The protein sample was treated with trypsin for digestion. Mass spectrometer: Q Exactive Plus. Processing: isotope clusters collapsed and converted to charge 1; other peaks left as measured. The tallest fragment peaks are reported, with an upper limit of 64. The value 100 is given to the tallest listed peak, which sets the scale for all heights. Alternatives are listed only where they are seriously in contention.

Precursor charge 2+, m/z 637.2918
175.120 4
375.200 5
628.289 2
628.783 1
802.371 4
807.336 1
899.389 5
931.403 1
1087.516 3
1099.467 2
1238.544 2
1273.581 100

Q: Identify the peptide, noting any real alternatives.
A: GEREPQSDAER
Probability: 0.99

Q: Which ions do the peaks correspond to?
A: 175.120 (y1) | 375.200 (y3) | 628.289 (p-H2O(2+)) | 628.783 (p-NH3(2+)) | 802.371 (y7) | 899.389 (b8) | 1087.516 (y9) | 1099.467 (b10) | 1273.581 (p)

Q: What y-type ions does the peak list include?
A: y1, y3, y7 and y9.